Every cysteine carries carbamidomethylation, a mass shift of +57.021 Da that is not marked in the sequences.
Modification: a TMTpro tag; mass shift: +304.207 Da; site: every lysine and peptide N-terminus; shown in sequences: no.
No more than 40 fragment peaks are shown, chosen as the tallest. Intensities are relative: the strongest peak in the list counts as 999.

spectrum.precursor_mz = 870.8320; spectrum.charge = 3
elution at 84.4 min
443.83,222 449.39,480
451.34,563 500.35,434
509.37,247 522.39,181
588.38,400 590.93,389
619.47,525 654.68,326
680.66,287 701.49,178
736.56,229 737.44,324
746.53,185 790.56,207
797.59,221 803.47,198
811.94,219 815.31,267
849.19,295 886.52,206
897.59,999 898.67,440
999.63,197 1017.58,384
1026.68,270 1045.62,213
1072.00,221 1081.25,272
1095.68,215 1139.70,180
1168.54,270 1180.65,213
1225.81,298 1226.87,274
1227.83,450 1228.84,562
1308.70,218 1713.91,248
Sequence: EQLQTIYGAYLEPVLHK
Confidence in the match: 99%
Modified residues: only the fixed ones
Calculated mass: 2609.4714 Da
Error: +1.1 ppm
Source protein: Cytoplasmic dynein 2 heavy chain 1 (DYNC2H1, Q8NCM8)
Residues: 2436-2452
Organism: Homo sapiens
Precursor neutral mass: 2609.474 Da
Order not shown by the fragments: E1-Q4, T5-I6, P13-V14
Peaks accounted for:
443.83,222(unknown) 449.39,480(y(5)^2)
451.34,563(y(1)) 500.35,434(unknown)
509.37,247(b(6)^2) 522.39,181(unknown)
588.38,400(y(2)) 590.93,389(b(7)^2)
619.47,525(b(8)^2) 654.68,326(b(9)^2)
680.66,287(unknown) 701.49,178(y(3))
736.56,229(b(10)^2) 737.44,324(unknown)
746.53,185(unknown) 790.56,207(unknown)
797.59,221(y(11)^2) 803.47,198(b(4))
811.94,219(unknown) 815.31,267(unknown)
849.19,295(unknown) 886.52,206(b(5)-18)
897.59,999(y(5)) 898.67,440(y(5) 13C)
999.63,197(b(6)-18) 1017.58,384(b(6))
1026.68,270(y(6)) 1045.62,213(unknown)
1072.00,221(b(16)-18^2 or b(16)-17^2) 1081.25,272(unknown)
1095.68,215(unknown) 1139.70,180(y(7))
1168.54,270(unknown) 1180.65,213(b(7))
1225.81,298(unknown) 1226.87,274(unknown)
1227.83,450(unknown) 1228.84,562(unknown)
1308.70,218(b(9)) 1713.91,248(b(12))

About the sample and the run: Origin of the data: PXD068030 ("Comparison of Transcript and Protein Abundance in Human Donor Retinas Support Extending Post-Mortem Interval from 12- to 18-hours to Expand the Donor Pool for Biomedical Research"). The material is from Homo sapiens. Sample conditions: material: retina (macular punch inferior to fovea); mixed in multiplex: post-mortem interval 12 h and 18 h, 7 donors; fraction: high pH fraction 32% acetonitrile. Proteolysis was carried out with trypsin. The fragmentation method was CID, and the measurements were made on Orbitrap Eclipse. Low-resolution MS/MS; allow 0.5 m/z on fragment masses.